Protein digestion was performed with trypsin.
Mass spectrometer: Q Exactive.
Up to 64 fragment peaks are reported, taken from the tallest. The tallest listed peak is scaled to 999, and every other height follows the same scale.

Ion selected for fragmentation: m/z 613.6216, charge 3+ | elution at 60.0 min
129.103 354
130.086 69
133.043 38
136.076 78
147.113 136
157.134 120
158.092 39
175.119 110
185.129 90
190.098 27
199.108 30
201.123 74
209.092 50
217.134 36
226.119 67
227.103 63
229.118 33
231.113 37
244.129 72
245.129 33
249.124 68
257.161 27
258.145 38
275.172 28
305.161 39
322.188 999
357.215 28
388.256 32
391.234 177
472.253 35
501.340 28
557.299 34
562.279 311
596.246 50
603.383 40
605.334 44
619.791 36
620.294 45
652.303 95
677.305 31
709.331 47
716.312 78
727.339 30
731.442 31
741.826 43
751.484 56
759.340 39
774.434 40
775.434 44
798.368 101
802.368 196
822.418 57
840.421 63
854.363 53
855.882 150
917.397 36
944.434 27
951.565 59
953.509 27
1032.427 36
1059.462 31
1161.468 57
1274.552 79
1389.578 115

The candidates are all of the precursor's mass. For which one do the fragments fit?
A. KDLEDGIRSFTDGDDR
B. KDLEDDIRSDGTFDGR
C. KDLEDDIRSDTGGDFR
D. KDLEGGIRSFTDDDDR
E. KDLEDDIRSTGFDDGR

Answer: C (KDLEDDIRSDTGGDFR). Matches among the b and y ions: 8 for A, 12 for B, 14 for C, 8 for D and 11 for E.

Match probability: 0.99
Fragment annotation: 175.119 is y1, 322.188 is y2, 652.303 is y6, 854.363 is y8, 562.279 is y10^2, 619.791 is y11^2, 677.305 is y12^2, 741.826 is y13^2, 798.368 is y14^2, 855.882 is y15^2, 244.129 is b2, 357.215 is b3, 716.312 is b6, 759.340 is b14^2, 158.092 is y1-NH3, 305.161 is y2-NH3, 226.119 is b2-H2O, 227.103 is b2-NH3, 201.123 is internal-DL-CO, 229.118 is internal-DL, 472.253 is internal-DIRS, 620.294 is y11^2 M+1